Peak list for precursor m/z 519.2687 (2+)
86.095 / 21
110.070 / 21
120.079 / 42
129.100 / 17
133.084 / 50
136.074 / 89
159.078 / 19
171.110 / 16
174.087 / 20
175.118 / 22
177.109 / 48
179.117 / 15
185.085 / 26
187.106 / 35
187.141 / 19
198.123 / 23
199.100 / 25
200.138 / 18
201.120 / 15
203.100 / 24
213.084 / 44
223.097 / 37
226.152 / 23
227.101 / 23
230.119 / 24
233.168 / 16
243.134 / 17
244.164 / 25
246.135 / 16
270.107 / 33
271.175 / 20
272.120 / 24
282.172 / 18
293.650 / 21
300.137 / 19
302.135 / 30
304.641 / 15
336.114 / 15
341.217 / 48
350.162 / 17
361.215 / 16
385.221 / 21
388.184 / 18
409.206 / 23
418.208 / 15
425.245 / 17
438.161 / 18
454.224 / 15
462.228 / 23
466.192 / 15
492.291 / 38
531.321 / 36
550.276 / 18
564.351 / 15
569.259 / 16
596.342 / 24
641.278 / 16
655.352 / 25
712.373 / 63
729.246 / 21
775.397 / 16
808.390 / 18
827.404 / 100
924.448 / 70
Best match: LPDGYGFLR
Posterior probability: 99%
Lower-ranked matches: none in contention
Mods: none
Precursor mass error: -10.9 ppm
Share of listed intensity explained: 32%
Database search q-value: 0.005
Precursor neutral mass: 1036.523 Da
Ion assignments: 175.12 [y1], 492.29 [y4], 655.35 [y5], 712.37 [y6], 827.40 [y7], 924.45 [y8], 271.18 [y2-NH3], 270.11 [PDG internal], 336.11 [DGY internal], 86.10 [Imm-L/I], 120.08 [Imm-F], 136.07 [Imm-Y]

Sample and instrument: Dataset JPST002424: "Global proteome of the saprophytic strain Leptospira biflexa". Experimental condition: organism: Leptospira biflexa; strain: serovar Patoc strain Patoc 1 (Paris); fraction: gel section 5. Protease used: trypsin. Tandem mass spectra were obtained on Q Exactive.